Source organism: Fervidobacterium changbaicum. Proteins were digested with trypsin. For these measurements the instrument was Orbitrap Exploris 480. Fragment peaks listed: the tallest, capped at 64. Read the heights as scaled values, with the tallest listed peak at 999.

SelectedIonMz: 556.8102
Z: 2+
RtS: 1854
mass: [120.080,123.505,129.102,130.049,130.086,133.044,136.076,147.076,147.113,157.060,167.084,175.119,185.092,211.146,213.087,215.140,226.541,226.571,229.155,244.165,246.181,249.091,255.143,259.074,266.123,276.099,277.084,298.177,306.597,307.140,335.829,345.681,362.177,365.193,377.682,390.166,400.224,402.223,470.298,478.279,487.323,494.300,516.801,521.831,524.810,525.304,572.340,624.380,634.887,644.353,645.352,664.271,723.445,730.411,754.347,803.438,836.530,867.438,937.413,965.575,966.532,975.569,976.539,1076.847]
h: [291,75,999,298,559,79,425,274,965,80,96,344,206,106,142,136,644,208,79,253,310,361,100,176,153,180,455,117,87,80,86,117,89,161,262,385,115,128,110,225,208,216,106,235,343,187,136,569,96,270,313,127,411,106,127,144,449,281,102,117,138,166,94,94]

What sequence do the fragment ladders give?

The precursor is at m/z 556.8102, its charge is 2+, and its neutral mass is 1111.606 Da.

Here is the y series, read from the C-terminus and starting from water plus a proton (19.018):
y1 147.113: +128.095 = K
y2 246.181: +99.068 = V
y4 487.323: +241.142 = perhaps L/I + Q (order unknown)
y5 624.380: +137.057 = H
y6 723.445: +99.065 = V
y7 836.530: +113.085 = L/I
y8 965.575: +129.045 = E
Delta (MH+ - last y): 147.04 = M(+15.99)

b fragments, read from the N-terminus, starting with one proton (1.007):
b2 277.084: +276.077 = perhaps E + M(+15.99) (order unknown)
b3 390.166: +113.082 = L/I
b(n) 754.347: +364.181 = residues left unassigned
b(n) 867.438: +113.091 = L/I
From the final b ion to the whole peptide (MH+ minus water): 227.16 = perhaps K + V (order unknown)

Across the two ladders, b 754.347 to the complement of y 487.323: 128.05 = Q

Peptide matched to the spectrum: M(ox)ELVHQLVK, computed mass 1111.606 Da. The ladders do not distinguish L from I.

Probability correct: 0.99
Peak annotations: [(129.102, "y(1)-H2O"), (130.086, "y(1)-NH3"), (147.113, "y(1)"), (213.087, "b(2)-CH4SO"), (229.155, "y(2)-NH3"), (244.165, "y(4)(2+)"), (246.181, "y(2)"), (249.091, "a(2)"), (259.074, "b(2)-H2O"), (266.123, "internal HQ"), (277.084, "b(2)"), (362.177, "a(3)"), (365.193, "internal VHQ"), (377.682, "b(6)(2+)"), (390.166, "b(3)"), (470.298, "y(4)-NH3"), (478.279, "internal LVHQ"), (487.323, "y(4)"), (524.810, "precursor-CH4SO(2+)"), (624.380, "y(5)"), (723.445, "y(6)"), (754.347, "b(6)"), (803.438, "b(7)-CH4SO"), (836.530, "y(7)"), (867.438, "b(7)"), (965.575, "y(8)")]